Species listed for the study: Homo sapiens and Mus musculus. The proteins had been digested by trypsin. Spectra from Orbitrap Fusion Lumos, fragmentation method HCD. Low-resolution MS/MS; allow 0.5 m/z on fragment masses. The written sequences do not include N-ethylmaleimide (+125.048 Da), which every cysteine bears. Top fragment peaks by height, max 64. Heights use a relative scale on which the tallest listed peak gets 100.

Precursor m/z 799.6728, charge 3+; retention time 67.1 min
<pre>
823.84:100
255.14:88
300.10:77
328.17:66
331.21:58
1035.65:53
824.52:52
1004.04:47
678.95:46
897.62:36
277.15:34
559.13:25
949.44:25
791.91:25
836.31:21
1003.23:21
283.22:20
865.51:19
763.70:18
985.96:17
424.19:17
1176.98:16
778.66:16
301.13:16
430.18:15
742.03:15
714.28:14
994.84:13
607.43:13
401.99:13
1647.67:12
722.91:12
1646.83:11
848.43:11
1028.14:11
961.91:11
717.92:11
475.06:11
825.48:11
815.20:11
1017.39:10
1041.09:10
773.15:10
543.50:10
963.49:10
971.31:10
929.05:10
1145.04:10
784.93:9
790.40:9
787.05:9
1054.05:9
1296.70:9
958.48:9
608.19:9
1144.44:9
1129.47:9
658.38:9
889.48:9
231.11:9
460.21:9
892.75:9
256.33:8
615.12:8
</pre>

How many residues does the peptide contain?
Length: 19 residues.

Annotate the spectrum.
300.10 is a2, 328.17 is b2, 331.21 is y3, 460.21 is y4, 475.06 is b3 or y8^2+, 607.43 is y5, 823.84 is y14^2+, 836.31 is y7, 848.43 is b6, 897.62 is y15^2+, 949.44 is y8, 961.91 is y16^2+, 1035.65 is y17^2+, 1646.83 is y14, 1647.67 is y14 isotope

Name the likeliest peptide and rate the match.
1. CVFEM[Oxidation]PNENDKLNDM[Oxidation]EPSK [secure, 99%]